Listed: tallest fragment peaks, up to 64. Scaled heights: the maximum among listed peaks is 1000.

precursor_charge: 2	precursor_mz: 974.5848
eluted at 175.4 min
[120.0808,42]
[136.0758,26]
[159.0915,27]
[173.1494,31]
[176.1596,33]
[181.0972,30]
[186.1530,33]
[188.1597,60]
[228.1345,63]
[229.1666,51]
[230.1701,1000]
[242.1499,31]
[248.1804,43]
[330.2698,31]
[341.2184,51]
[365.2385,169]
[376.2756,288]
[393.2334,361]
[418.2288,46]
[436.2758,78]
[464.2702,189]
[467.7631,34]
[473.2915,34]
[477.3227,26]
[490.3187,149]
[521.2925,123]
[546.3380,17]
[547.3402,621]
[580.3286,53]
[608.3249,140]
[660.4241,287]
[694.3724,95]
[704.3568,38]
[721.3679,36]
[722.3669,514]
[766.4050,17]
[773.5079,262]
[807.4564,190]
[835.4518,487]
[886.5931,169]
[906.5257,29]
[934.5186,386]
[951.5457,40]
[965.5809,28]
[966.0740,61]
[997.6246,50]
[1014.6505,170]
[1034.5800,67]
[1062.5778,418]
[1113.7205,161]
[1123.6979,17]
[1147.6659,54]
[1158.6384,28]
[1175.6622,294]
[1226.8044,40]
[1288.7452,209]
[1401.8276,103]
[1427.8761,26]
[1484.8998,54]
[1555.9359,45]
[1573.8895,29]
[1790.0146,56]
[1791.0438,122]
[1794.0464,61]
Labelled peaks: Y immonium (136.0758); NI internal (228.1345); cleaved tag (230.1701); QL internal (242.1499); IVQ internal (341.2184); a1 (365.2385); y1 (376.2756); b1 (393.2334); a2 (436.2758); b2 (464.2702); y2-17 (473.2915); y2 (490.3187); b3 (521.2925); y3 (547.3402); a4 (580.3286); b4 (608.3249); y4 (660.4241); a5 (694.3724); b5-18 (704.3568); b5 (722.3669); y5 (773.5079); a6 (807.4564); b6 (835.4518); y6 (886.5931); a7 (906.5257); b7 (934.5186); prec-18^2 (965.5809); prec-17^2 (966.0740); y7-17 (997.6246); y7 (1014.6505); a8 (1034.5800); b8 (1062.5778); y8 (1113.7205); a9 (1147.6659); b9-17 (1158.6384); b9 (1175.6622); y9 (1226.8044); b10 (1288.7452); b11 (1401.8276); y11 (1427.8761); y12 (1484.8998); y13 (1555.9359)
Peptide matches:
* (+229.16)-YAGSNIVQLLIGNK(+229.16), 0.99
Mods: a TMT 6/10/11-plex tag on the N-terminus and a TMT 6/10/11-plex tag on K14 | Formula: C83[13C]8H152N20[15N]2O24 | Monoisotopic mass: 1947.1559 Da | Precursor mass error: -0.4 ppm | Share of listed intensity explained: 90% | Species: Homo sapiens | Precursor neutral mass: 1947.155 Da | Order taken from the database: none

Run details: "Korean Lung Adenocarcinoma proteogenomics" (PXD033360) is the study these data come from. Source organism: Homo sapiens. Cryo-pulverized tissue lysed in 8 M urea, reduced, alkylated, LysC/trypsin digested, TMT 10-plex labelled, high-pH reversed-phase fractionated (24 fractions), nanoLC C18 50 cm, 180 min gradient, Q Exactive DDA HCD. Conditions of this sample: material: lung tissue; clinical group: never-smoker lung adenocarcinoma without EGFR or ALK alteration; extract: tryptic peptides, high-pH reversed-phase fraction, global proteome; fraction: 7. Enzyme used for proteolysis: trypsin. For these measurements the instrument was Q Exactive and fragmentation was done by HCD.